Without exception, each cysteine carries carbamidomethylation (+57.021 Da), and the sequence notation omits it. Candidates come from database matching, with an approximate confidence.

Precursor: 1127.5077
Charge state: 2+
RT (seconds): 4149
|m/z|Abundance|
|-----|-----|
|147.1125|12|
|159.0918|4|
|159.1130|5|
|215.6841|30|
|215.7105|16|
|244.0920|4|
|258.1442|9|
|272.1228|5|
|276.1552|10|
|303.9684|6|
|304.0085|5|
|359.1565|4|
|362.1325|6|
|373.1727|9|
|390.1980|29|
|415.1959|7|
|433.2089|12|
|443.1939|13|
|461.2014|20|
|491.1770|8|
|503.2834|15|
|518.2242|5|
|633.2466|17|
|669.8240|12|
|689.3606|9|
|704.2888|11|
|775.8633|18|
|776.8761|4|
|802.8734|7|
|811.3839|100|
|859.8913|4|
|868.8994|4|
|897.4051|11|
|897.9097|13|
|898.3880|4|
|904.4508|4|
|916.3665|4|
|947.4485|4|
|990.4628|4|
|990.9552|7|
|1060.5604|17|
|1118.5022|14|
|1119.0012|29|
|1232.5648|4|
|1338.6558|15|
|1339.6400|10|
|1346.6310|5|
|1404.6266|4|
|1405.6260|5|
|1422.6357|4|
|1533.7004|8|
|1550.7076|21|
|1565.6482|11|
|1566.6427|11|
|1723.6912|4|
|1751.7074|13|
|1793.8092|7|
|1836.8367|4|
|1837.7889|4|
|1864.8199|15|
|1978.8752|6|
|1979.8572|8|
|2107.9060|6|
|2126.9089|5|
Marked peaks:
m/z 147.1125: y1
m/z 159.0918: immonium W
m/z 244.0920: int. NE
m/z 258.1442: y2-H2O
m/z 272.1228: int. VGD
m/z 276.1552: y2
m/z 359.1565: int. SVGD
m/z 362.1325: b3
m/z 373.1727: y3-NH3
m/z 390.1980: y3
m/z 433.2089: a4
m/z 443.1939: b4-H2O
m/z 461.2014: b4
m/z 491.1770: int. PDYD
m/z 503.2834: y4
m/z 518.2242: b5
m/z 633.2466: b6
m/z 669.8240: y10 2+
m/z 689.3606: y5
m/z 704.2888: b7
m/z 775.8633: y12 2+
m/z 802.8734: y13-NH3 2+
m/z 811.3839: y13 2+
m/z 859.8913: y14-H2O 2+
m/z 868.8994: y14 2+
m/z 897.4051: y15 2+
m/z 897.9097: y15 2+ isotope
m/z 904.4508: y7
m/z 916.3665: b9
m/z 990.4628: y17 2+
m/z 1060.5604: y8
m/z 1118.5022: p-H2O 2+
m/z 1119.0012: p-NH3 2+
m/z 1338.6558: y10
m/z 1533.7004: y12-NH3
m/z 1550.7076: y12
m/z 1565.6482: b14
m/z 1566.6427: b14 isotope
m/z 1751.7074: b15
m/z 1793.8092: y15
m/z 1864.8199: b16
m/z 1978.8752: b17
m/z 2107.9060: b18
Putative IDs:
#1 (-17.03)-QYSVGDAPDYDRSQWLNEK 99%
Mods: cyclisation to pyroglutamate on the N-terminus
Molecular formula: C99H140N26O35
Bonds covered: 14 of 18
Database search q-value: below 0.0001
Measured neutral mass: 2253.001 Da
Stretches of unproven order: Q1-Y2, P8-D9, Y10-D11, S13-Q14

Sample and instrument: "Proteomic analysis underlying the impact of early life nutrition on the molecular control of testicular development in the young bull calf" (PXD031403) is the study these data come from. The analysed material came from Bos taurus. Recorded for this sample: material: testes parenchyma. The digest was prepared with trypsin. Instrument and fragmentation method: Q Exactive, HCD.